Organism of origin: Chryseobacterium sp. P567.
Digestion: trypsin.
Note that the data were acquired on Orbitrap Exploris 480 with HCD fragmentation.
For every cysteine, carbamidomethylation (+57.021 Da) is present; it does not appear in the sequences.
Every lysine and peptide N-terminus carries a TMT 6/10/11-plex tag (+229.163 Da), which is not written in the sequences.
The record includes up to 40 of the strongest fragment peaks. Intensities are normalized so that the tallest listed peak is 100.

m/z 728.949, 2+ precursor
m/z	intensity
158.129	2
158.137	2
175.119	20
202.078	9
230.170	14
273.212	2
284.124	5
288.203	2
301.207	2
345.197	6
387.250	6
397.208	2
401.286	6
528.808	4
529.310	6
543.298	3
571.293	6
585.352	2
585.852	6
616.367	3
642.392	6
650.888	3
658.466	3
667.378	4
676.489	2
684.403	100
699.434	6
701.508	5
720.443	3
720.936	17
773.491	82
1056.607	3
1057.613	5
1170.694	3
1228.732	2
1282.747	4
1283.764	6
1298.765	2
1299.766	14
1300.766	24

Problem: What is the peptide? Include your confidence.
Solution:
* AKDPGEILR (confident)

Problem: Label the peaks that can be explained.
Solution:
175.119 y1
230.170 tag ion
273.212 a1
284.124 internal PGE
288.203 y2
301.207 b1
397.208 internal PGEI
401.286 y3
528.808 b6^2+
585.352 b7^2+
658.466 b2
667.378 y6-NH3
684.403 y6
773.491 b3
1056.607 b6

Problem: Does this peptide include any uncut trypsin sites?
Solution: No cut occurred after K2, so the count is 1.

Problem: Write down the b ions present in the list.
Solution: b1, b2, b3, b6 and b7.

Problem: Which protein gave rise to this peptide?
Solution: 3-methyl-2-oxobutanoate dehydrogenase (2-methylpropanoyl-transferring) (AOB46_04665, A0A0N0ZVR5, Chryseobacterium indologenes), residues 279 to 287; number of other genes with the same peptide: 2.